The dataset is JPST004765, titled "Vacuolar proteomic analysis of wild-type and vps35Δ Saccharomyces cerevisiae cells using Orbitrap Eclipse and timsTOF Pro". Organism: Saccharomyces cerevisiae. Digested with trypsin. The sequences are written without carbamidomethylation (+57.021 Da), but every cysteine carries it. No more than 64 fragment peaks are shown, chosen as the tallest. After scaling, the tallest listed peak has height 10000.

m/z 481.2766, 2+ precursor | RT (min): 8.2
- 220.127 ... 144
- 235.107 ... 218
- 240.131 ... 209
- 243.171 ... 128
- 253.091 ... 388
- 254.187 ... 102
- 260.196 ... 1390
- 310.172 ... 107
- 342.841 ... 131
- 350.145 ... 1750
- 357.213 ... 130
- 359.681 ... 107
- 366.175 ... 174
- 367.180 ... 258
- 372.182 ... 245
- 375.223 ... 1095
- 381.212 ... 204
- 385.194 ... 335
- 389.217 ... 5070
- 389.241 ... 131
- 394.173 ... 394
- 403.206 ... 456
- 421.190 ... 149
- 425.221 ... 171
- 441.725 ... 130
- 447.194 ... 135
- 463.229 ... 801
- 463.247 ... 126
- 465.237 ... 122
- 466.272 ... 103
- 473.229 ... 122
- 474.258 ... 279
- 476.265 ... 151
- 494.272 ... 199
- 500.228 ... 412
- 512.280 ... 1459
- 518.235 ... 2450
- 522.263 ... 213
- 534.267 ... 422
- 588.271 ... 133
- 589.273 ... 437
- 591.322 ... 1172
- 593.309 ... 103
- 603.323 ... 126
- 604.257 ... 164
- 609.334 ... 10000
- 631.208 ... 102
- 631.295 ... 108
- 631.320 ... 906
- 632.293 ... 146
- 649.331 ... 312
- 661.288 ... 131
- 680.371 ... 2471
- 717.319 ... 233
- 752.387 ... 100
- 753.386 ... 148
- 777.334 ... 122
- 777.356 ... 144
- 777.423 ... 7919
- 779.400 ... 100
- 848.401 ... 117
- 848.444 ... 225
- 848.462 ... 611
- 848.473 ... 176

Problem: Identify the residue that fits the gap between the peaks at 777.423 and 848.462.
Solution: The distance between the peaks is 71.039, which fits the residue mass of alanine (A), 71.037.

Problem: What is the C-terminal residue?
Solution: Lysine [K].

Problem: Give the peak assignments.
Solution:
609.33 → y5
777.42 → y7
389.22 → y7++
680.37 → y6
518.24 → int PAPHD
350.15 → int PHD
512.28 → y4
260.20 → y2
591.32 → y5-H2O
375.22 → y3
631.32 → int PAPHDI
463.23 → int PHDI
848.46 → y8
403.21 → int PAPH
253.09 → int HD
494.27 → y4-H2O
366.18 → int HDI
357.21 → y3-H2O
243.17 → y2-NH3
254.19 → a3

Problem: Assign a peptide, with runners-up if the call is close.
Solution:
  LAPAPHDIK	secure, 99%

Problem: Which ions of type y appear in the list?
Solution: y2, y3, y4, y5, y6, y7 and y8.

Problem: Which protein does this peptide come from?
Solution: Calcium permeable stress-gated cation channel 1 (CSC1, Q06538), residues 413 to 421.